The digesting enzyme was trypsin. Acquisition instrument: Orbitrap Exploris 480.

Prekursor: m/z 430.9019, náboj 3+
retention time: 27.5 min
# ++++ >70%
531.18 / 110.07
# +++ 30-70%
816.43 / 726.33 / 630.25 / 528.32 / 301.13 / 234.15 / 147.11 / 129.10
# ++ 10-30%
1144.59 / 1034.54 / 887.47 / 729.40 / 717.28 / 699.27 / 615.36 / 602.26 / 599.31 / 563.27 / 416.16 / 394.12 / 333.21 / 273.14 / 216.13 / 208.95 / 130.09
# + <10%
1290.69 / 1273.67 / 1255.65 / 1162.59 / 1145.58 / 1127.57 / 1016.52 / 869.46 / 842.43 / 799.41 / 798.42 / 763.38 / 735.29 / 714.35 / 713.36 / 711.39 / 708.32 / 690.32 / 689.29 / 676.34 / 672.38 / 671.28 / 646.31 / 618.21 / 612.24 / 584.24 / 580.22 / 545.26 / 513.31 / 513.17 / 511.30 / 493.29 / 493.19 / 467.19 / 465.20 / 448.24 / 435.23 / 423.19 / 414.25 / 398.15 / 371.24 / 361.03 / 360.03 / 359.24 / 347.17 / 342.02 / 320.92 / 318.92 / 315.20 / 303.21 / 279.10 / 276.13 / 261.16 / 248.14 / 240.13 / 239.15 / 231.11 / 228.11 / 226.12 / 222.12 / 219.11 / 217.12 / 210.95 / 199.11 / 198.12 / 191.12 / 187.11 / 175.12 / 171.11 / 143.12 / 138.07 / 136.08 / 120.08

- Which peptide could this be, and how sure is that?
  KQFASGGSPQKR [99%]

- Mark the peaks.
  120.08	b2-H2O 2+
175.12	y1
239.15	b2-H2O
240.13	b2-NH3
303.21	y2
347.17	int. QFA
414.25	y3-NH3
435.23	y9-H2O 2+
511.30	y4-NH3
528.32	y4
615.36	y5
672.38	y6
676.34	b7
711.39	y7-H2O
729.40	y7
763.38	b8
798.42	y8-H2O
816.43	y8
869.46	y9-H2O
887.47	y9
1016.52	y10-H2O
1034.54	y10
1144.59	y11-H2O
1145.58	y11-NH3
1162.59	y11
1290.69	parent

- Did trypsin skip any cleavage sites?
  Yes, 2; the enzyme did not cut after K1 and K11.

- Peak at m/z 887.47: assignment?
  For m/z 887.47, the assignment is y9: the last 9 residues (ASGGSPQKR), charge 1+.

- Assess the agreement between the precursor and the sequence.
  Theoretical m/z = 430.9020, thus error = -0.1 ppm.